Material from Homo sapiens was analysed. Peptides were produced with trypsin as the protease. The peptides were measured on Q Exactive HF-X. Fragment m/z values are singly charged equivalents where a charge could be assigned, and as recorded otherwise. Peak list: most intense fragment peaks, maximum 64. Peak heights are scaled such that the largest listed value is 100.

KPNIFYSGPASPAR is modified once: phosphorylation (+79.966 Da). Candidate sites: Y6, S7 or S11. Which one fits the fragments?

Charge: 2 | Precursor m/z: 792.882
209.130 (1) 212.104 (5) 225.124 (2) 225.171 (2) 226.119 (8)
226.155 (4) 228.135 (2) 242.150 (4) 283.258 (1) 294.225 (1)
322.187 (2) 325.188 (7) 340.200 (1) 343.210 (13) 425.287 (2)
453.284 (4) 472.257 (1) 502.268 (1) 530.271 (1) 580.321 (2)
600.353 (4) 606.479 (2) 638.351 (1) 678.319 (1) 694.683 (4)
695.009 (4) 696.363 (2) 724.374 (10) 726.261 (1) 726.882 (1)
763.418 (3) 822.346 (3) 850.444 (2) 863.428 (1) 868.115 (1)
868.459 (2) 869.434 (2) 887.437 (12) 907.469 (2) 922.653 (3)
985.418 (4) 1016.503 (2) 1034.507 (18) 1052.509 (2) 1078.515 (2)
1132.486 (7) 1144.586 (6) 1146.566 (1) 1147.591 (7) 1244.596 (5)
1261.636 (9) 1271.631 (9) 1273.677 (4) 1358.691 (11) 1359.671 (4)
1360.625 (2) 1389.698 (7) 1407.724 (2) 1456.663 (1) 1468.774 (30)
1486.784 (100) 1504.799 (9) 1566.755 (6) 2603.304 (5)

The modification is on S11: KPNIFYSGPAS[Phospho]PAR. The modification must be on S11, not on S7, to fit b7 at 850.444 and b8 at 907.469. Fits S11, not Y6: b6 at 763.418, y8 at 822.346 and b8 at 907.469.

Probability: 0.99
Peak annotations:
y10-H3PO4 1034.507
y3 343.210
y9-H3PO4 887.437
y13-H3PO4 1358.691
y8-H3PO4 724.374
y12-H3PO4 1261.636
int(GPA) 226.119
int(PNI) 325.188
y11-H3PO4 1147.591
y10 1132.486
b11-H3PO4 1144.586
b2 226.155
b4 453.284
y9 985.418
b5 600.353
b6 763.418
y8 822.346
a4 425.287
y6-H3PO4 580.321
b3-H2O 322.187
b8 907.469
b7 850.444
b3 340.200
y13 1456.663
int(PNIF) 472.257
b2-NH3 209.130